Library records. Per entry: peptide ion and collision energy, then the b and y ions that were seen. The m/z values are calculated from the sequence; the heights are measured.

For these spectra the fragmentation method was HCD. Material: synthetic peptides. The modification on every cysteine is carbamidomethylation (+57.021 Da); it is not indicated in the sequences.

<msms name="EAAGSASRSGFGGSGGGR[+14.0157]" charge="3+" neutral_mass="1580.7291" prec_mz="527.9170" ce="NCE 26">
<peaks>
<p Mz="201.087" int="140" assignment="b2+"/>
<p Mz="224.119" int="40" assignment="y5++"/>
<p Mz="252.630" int="20" assignment="y6++"/>
<p Mz="281.141" int="20" assignment="y7++"/>
<p Mz="303.178" int="30" assignment="y3+"/>
<p Mz="354.675" int="40" assignment="y8++"/>
<p Mz="360.199" int="160" assignment="y4+"/>
<p Mz="416.178" int="10" assignment="b5+"/>
<p Mz="447.231" int="90" assignment="y5+"/>
<p Mz="504.252" int="130" assignment="y6+"/>
<p Mz="504.752" int="60" assignment="y11++"/>
<p Mz="539.749" int="10" assignment="b12++"/>
<p Mz="548.268" int="490" assignment="y12++"/>
<p Mz="561.274" int="280" assignment="y7+"/>
<p Mz="583.787" int="719" assignment="y13++"/>
<p Mz="627.303" int="529" assignment="y14++"/>
<p Mz="655.813" int="969" assignment="y15++"/>
<p Mz="691.332" int="999" assignment="y16++"/>
<p Mz="708.342" int="40" assignment="y8+"/>
<p Mz="726.851" int="70" assignment="y17++"/>
<p Mz="765.364" int="10" assignment="y9+"/>
<p Mz="852.396" int="20" assignment="y10+"/>
<p Mz="874.401" int="10" assignment="b10+"/>
</peaks>
</msms>

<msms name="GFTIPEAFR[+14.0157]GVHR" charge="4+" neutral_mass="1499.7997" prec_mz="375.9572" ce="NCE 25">
<peaks>
<p Mz="175.119" int="110" assignment="y1+"/>
<p Mz="205.097" int="50" assignment="b2+"/>
<p Mz="306.145" int="50" assignment="b3+"/>
<p Mz="312.178" int="10" assignment="y2+"/>
<p Mz="361.533" int="500" assignment="y9+++"/>
<p Mz="393.230" int="70" assignment="y6++"/>
<p Mz="428.749" int="320" assignment="y7++"/>
<p Mz="468.268" int="20" assignment="y4+"/>
<p Mz="493.270" int="320" assignment="y8++"/>
<p Mz="541.796" int="999" assignment="y9++"/>
</peaks>
</msms>

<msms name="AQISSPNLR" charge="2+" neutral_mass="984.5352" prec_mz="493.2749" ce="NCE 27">
<peaks>
<p Mz="175.119" int="20" assignment="y1+"/>
<p Mz="200.103" int="999" assignment="b2+"/>
<p Mz="313.187" int="110" assignment="b3+"/>
<p Mz="393.727" int="20" assignment="y7++"/>
<p Mz="400.219" int="20" assignment="b4+"/>
<p Mz="457.756" int="10" assignment="y8++"/>
<p Mz="499.299" int="160" assignment="y4+"/>
<p Mz="586.331" int="170" assignment="y5+"/>
<p Mz="673.363" int="859" assignment="y6+"/>
<p Mz="786.447" int="919" assignment="y7+"/>
</peaks>
</msms>

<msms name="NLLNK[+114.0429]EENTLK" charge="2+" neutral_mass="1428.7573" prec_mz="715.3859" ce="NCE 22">
<peaks>
<p Mz="147.113" int="120" assignment="y1+"/>
<p Mz="228.134" int="529" assignment="b2+"/>
<p Mz="260.197" int="70" assignment="y2+"/>
<p Mz="341.218" int="390" assignment="b3+"/>
<p Mz="361.245" int="50" assignment="y3+"/>
<p Mz="455.261" int="100" assignment="b4+"/>
<p Mz="475.287" int="100" assignment="y4+"/>
<p Mz="545.280" int="170" assignment="y8++"/>
<p Mz="601.822" int="999" assignment="y9++"/>
<p Mz="604.330" int="130" assignment="y5+"/>
<p Mz="658.364" int="639" assignment="y10++"/>
<p Mz="697.399" int="170" assignment="b5+"/>
<p Mz="733.373" int="290" assignment="y6+"/>
<p Mz="826.442" int="40" assignment="b6+"/>
<p Mz="955.484" int="50" assignment="b7+"/>
<p Mz="975.511" int="300" assignment="y7+"/>
<p Mz="1089.553" int="929" assignment="y8+"/>
<p Mz="1170.575" int="70" assignment="b9+"/>
<p Mz="1202.638" int="569" assignment="y9+"/>
<p Mz="1283.659" int="110" assignment="b10+"/>
</peaks>
</msms>

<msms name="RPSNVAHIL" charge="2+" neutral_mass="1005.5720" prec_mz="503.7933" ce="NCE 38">
<peaks>
<p Mz="245.186" int="40" assignment="y2+"/>
<p Mz="277.656" int="20" assignment="b5++"/>
<p Mz="313.174" int="20" assignment="b6++"/>
<p Mz="381.704" int="200" assignment="b7++"/>
<p Mz="382.245" int="10" assignment="y3+"/>
<p Mz="455.236" int="80" assignment="b4+"/>
<p Mz="554.305" int="180" assignment="b5+"/>
<p Mz="625.342" int="999" assignment="b6+"/>
<p Mz="762.401" int="220" assignment="b7+"/>
</peaks>
</msms>

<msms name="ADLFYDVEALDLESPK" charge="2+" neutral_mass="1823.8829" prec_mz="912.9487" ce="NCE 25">
<peaks>
<p Mz="147.113" int="20" assignment="y1+"/>
<p Mz="187.071" int="30" assignment="b2+"/>
<p Mz="244.166" int="170" assignment="y2+"/>
<p Mz="300.155" int="829" assignment="b3+"/>
<p Mz="331.198" int="350" assignment="y3+"/>
<p Mz="447.224" int="380" assignment="b4+"/>
<p Mz="460.240" int="90" assignment="y4+"/>
<p Mz="573.324" int="130" assignment="y5+"/>
<p Mz="610.287" int="190" assignment="b5+"/>
<p Mz="688.351" int="350" assignment="y6+"/>
<p Mz="689.840" int="40" assignment="y12++"/>
<p Mz="725.314" int="170" assignment="b6+"/>
<p Mz="763.375" int="60" assignment="y13++"/>
<p Mz="801.435" int="300" assignment="y7+"/>
<p Mz="819.917" int="20" assignment="y14++"/>
<p Mz="824.383" int="160" assignment="b7+"/>
<p Mz="872.472" int="490" assignment="y8+"/>
<p Mz="953.425" int="100" assignment="b8+"/>
<p Mz="1001.515" int="909" assignment="y9+"/>
<p Mz="1024.462" int="100" assignment="b9+"/>
<p Mz="1100.583" int="400" assignment="y10+"/>
<p Mz="1137.546" int="60" assignment="b10+"/>
<p Mz="1215.610" int="949" assignment="y11+"/>
<p Mz="1252.573" int="30" assignment="b11+"/>
<p Mz="1365.657" int="20" assignment="b12+"/>
<p Mz="1378.674" int="999" assignment="y12+"/>
<p Mz="1494.700" int="20" assignment="b13+"/>
<p Mz="1525.742" int="190" assignment="y13+"/>
</peaks>
</msms>

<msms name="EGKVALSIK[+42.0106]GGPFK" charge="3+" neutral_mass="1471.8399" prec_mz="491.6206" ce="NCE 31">
<peaks>
<p Mz="147.113" int="100" assignment="y1+"/>
<p Mz="294.181" int="40" assignment="y2+"/>
<p Mz="315.166" int="20" assignment="b3+"/>
<p Mz="338.195" int="160" assignment="y6++"/>
<p Mz="391.234" int="150" assignment="y3+"/>
<p Mz="394.737" int="80" assignment="y7++"/>
<p Mz="414.235" int="40" assignment="b4+"/>
<p Mz="438.253" int="20" assignment="y8++"/>
<p Mz="448.255" int="150" assignment="y4+"/>
<p Mz="485.272" int="80" assignment="b5+"/>
<p Mz="505.277" int="979" assignment="y5+"/>
<p Mz="598.356" int="100" assignment="b6+"/>
<p Mz="675.382" int="999" assignment="y6+"/>
<p Mz="685.388" int="170" assignment="b7+"/>
<p Mz="788.466" int="190" assignment="y7+"/>
<p Mz="798.472" int="80" assignment="b8+"/>
<p Mz="875.499" int="140" assignment="y8+"/>
</peaks>
</msms>

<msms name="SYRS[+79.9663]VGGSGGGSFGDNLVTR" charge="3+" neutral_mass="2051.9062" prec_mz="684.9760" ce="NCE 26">
<peaks>
<p Mz="175.119" int="40" assignment="y1+"/>
<p Mz="251.103" int="10" assignment="b2+"/>
<p Mz="276.167" int="130" assignment="y2+"/>
<p Mz="375.235" int="180" assignment="y3+"/>
<p Mz="437.676" int="10" assignment="b8++"/>
<p Mz="461.243" int="180" assignment="y8++"/>
<p Mz="466.187" int="10" assignment="b9++"/>
<p Mz="488.319" int="70" assignment="y4+"/>
<p Mz="494.698" int="20" assignment="b10++"/>
<p Mz="504.759" int="40" assignment="y9++"/>
<p Mz="523.209" int="50" assignment="b11++"/>
<p Mz="533.270" int="10" assignment="y10++"/>
<p Mz="561.781" int="20" assignment="y11++"/>
<p Mz="566.725" int="70" assignment="b12++"/>
<p Mz="574.202" int="20" assignment="b4+"/>
<p Mz="590.291" int="40" assignment="y12++"/>
<p Mz="602.362" int="150" assignment="y5+"/>
<p Mz="633.807" int="30" assignment="y13++"/>
<p Mz="662.318" int="20" assignment="y14++"/>
<p Mz="690.829" int="30" assignment="y15++"/>
<p Mz="717.389" int="190" assignment="y6+"/>
<p Mz="726.283" int="30" assignment="b15++"/>
<p Mz="730.292" int="60" assignment="b6+"/>
<p Mz="774.410" int="999" assignment="y7+"/>
<p Mz="783.304" int="30" assignment="b16++"/>
<p Mz="787.313" int="80" assignment="b7+"/>
<p Mz="839.846" int="50" assignment="b17++"/>
<p Mz="874.345" int="30" assignment="b8+"/>
<p Mz="901.913" int="20" assignment="y18++"/>
<p Mz="921.479" int="370" assignment="y8+"/>
<p Mz="931.367" int="60" assignment="b9+"/>
<p Mz="988.388" int="70" assignment="b10+"/>
<p Mz="1008.511" int="110" assignment="y9+"/>
<p Mz="1045.410" int="90" assignment="b11+"/>
<p Mz="1065.532" int="60" assignment="y10+"/>
<p Mz="1122.554" int="40" assignment="y11+"/>
<p Mz="1132.442" int="70" assignment="b12+"/>
<p Mz="1179.575" int="30" assignment="y12+"/>
</peaks>
</msms>

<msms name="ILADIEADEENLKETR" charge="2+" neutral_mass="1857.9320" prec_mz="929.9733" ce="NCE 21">
<peaks>
<p Mz="175.119" int="140" assignment="y1+"/>
<p Mz="227.175" int="340" assignment="b2+"/>
<p Mz="276.167" int="639" assignment="y2+"/>
<p Mz="298.213" int="100" assignment="b3+"/>
<p Mz="405.209" int="500" assignment="y3+"/>
<p Mz="413.239" int="679" assignment="b4+"/>
<p Mz="526.324" int="300" assignment="b5+"/>
<p Mz="533.304" int="250" assignment="y4+"/>
<p Mz="602.794" int="60" assignment="y10++"/>
<p Mz="646.388" int="90" assignment="y5+"/>
<p Mz="655.366" int="280" assignment="b6+"/>
<p Mz="667.315" int="110" assignment="y11++"/>
<p Mz="723.857" int="539" assignment="y12++"/>
<p Mz="760.431" int="200" assignment="y6+"/>
<p Mz="781.371" int="410" assignment="y13++"/>
<p Mz="816.889" int="999" assignment="y14++"/>
<p Mz="841.430" int="310" assignment="b8+"/>
<p Mz="873.431" int="220" assignment="y15++"/>
<p Mz="889.474" int="200" assignment="y7+"/>
<p Mz="970.473" int="80" assignment="b9+"/>
<p Mz="1018.516" int="440" assignment="y8+"/>
<p Mz="1099.515" int="90" assignment="b10+"/>
<p Mz="1133.543" int="340" assignment="y9+"/>
<p Mz="1204.580" int="599" assignment="y10+"/>
<p Mz="1326.642" int="110" assignment="b12+"/>
<p Mz="1333.623" int="599" assignment="y11+"/>
<p Mz="1561.734" int="70" assignment="y13+"/>
<p Mz="1583.780" int="180" assignment="b14+"/>
<p Mz="1632.771" int="150" assignment="y14+"/>
</peaks>
</msms>

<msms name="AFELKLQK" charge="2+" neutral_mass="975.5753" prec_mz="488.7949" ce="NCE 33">
<peaks>
<p Mz="147.113" int="340" assignment="y1+"/>
<p Mz="219.113" int="559" assignment="b2+"/>
<p Mz="275.171" int="160" assignment="y2+"/>
<p Mz="315.221" int="20" assignment="y5++"/>
<p Mz="348.155" int="220" assignment="b3+"/>
<p Mz="379.742" int="60" assignment="y6++"/>
<p Mz="388.255" int="330" assignment="y3+"/>
<p Mz="453.276" int="480" assignment="y7++"/>
<p Mz="461.239" int="50" assignment="b4+"/>
<p Mz="516.350" int="340" assignment="y4+"/>
<p Mz="589.334" int="10" assignment="b5+"/>
<p Mz="629.434" int="629" assignment="y5+"/>
<p Mz="702.419" int="70" assignment="b6+"/>
<p Mz="758.477" int="999" assignment="y6+"/>
<p Mz="830.477" int="30" assignment="b7+"/>
<p Mz="905.545" int="100" assignment="y7+"/>
</peaks>
</msms>

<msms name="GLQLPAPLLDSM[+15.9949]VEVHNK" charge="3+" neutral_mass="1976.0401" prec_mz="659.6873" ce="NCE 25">
<peaks>
<p Mz="171.113" int="60" assignment="b2+"/>
<p Mz="261.156" int="20" assignment="y2+"/>
<p Mz="299.171" int="320" assignment="b3+"/>
<p Mz="398.215" int="20" assignment="y3+"/>
<p Mz="412.255" int="70" assignment="b4+"/>
<p Mz="497.283" int="10" assignment="y4+"/>
<p Mz="626.326" int="10" assignment="y5+"/>
<p Mz="699.358" int="250" assignment="y12++"/>
<p Mz="734.877" int="30" assignment="y13++"/>
<p Mz="783.403" int="999" assignment="y14++"/>
<p Mz="839.945" int="240" assignment="y15++"/>
<p Mz="903.975" int="30" assignment="y16++"/>
<p Mz="959.461" int="20" assignment="y8+"/>
<p Mz="1074.488" int="30" assignment="y9+"/>
<p Mz="1187.573" int="20" assignment="y10+"/>
<p Mz="1397.709" int="20" assignment="y12+"/>
</peaks>
</msms>

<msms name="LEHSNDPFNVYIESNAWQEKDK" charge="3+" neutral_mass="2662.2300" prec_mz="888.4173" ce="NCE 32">
<peaks>
<p Mz="147.113" int="170" assignment="y1+"/>
<p Mz="243.134" int="140" assignment="b2+"/>
<p Mz="262.140" int="220" assignment="y2+"/>
<p Mz="380.193" int="210" assignment="b3+"/>
<p Mz="390.235" int="210" assignment="y3+"/>
<p Mz="470.712" int="120" assignment="b8++"/>
<p Mz="519.277" int="250" assignment="y4+"/>
<p Mz="527.733" int="809" assignment="b9++"/>
<p Mz="577.267" int="549" assignment="b10++"/>
<p Mz="581.268" int="90" assignment="b5+"/>
<p Mz="617.789" int="130" assignment="y10++"/>
<p Mz="647.336" int="390" assignment="y5+"/>
<p Mz="658.799" int="120" assignment="b11++"/>
<p Mz="674.331" int="110" assignment="y11++"/>
<p Mz="696.295" int="899" assignment="b6+"/>
<p Mz="793.348" int="200" assignment="b7+"/>
<p Mz="833.415" int="539" assignment="y6+"/>
<p Mz="904.452" int="290" assignment="y7+"/>
<p Mz="940.416" int="410" assignment="b8+"/>
<p Mz="984.479" int="180" assignment="y16++"/>
<p Mz="1018.495" int="200" assignment="y8+"/>
<p Mz="1054.459" int="859" assignment="b9+"/>
<p Mz="1105.527" int="579" assignment="y9+"/>
<p Mz="1153.527" int="709" assignment="b10+"/>
<p Mz="1234.570" int="999" assignment="y10+"/>
<p Mz="1316.591" int="300" assignment="b11+"/>
<p Mz="1347.654" int="679" assignment="y11+"/>
<p Mz="1510.717" int="500" assignment="y12+"/>
</peaks>
</msms>

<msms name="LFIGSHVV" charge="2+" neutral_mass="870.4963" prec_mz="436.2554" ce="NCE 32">
<peaks>
<p Mz="118.086" int="80" assignment="y1+"/>
<p Mz="217.155" int="60" assignment="y2+"/>
<p Mz="261.160" int="849" assignment="b2+"/>
<p Mz="306.179" int="30" assignment="y6++"/>
<p Mz="328.182" int="10" assignment="b6++"/>
<p Mz="354.214" int="519" assignment="y3+"/>
<p Mz="441.246" int="170" assignment="y4+"/>
<p Mz="498.267" int="779" assignment="y5+"/>
<p Mz="611.351" int="999" assignment="y6+"/>
<p Mz="655.356" int="30" assignment="b6+"/>
<p Mz="758.420" int="300" assignment="y7+"/>
</peaks>
</msms>

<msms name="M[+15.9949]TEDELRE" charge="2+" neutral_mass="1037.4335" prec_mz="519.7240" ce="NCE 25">
<peaks>
<p Mz="148.060" int="80" assignment="y1+"/>
<p Mz="249.090" int="519" assignment="b2+"/>
<p Mz="304.162" int="240" assignment="y2+"/>
<p Mz="378.133" int="140" assignment="b3+"/>
<p Mz="395.682" int="20" assignment="y6++"/>
<p Mz="417.246" int="270" assignment="y3+"/>
<p Mz="446.197" int="190" assignment="b7++"/>
<p Mz="493.160" int="50" assignment="b4+"/>
<p Mz="546.288" int="200" assignment="y4+"/>
<p Mz="622.202" int="60" assignment="b5+"/>
<p Mz="661.315" int="689" assignment="y5+"/>
<p Mz="735.287" int="30" assignment="b6+"/>
<p Mz="790.358" int="999" assignment="y6+"/>
<p Mz="891.405" int="380" assignment="y7+"/>
</peaks>
</msms>